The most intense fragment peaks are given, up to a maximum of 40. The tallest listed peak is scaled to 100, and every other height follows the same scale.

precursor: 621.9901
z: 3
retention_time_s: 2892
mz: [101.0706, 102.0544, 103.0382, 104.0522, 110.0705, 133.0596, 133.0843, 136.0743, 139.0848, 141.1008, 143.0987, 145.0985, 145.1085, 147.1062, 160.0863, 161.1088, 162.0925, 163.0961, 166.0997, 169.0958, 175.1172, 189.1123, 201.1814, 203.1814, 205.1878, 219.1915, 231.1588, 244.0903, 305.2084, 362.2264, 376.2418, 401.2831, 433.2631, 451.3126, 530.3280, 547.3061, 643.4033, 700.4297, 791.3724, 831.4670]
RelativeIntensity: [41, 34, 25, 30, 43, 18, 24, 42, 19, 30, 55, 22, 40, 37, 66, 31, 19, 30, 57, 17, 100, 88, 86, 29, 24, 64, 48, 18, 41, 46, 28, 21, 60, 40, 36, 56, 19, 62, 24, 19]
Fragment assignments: 101.0706 is imm. Q | 102.0544 is imm. E | 104.0522 is imm. M | 175.1172 is y1 | 305.2084 is whole tag | 362.2264 is b1 | 401.2831 is y3 | 433.2631 is b2 | 530.3280 is y4 | 547.3061 is b3 | 643.4033 is y5 | 700.4297 is y6 | 791.3724 is b5 | 831.4670 is y7
Candidate: (+304.21)-GANEDQNMGIEIIR
Chance of being right: 99%
Elemental formula: C70[13C]7H130N23[15N]O27S; Share of listed intensity explained: 37%; Backbone bonds with an ion: 10 of 13; Precursor neutral mass: 1862.948 Da; Order not shown by the fragments: E4-D5, Q6-N7

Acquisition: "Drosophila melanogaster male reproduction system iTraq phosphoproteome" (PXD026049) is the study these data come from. The sample derives from Drosophila melanogaster. Digested with trypsin. MS/MS on Q Exactive HF, fragmentation by HCD.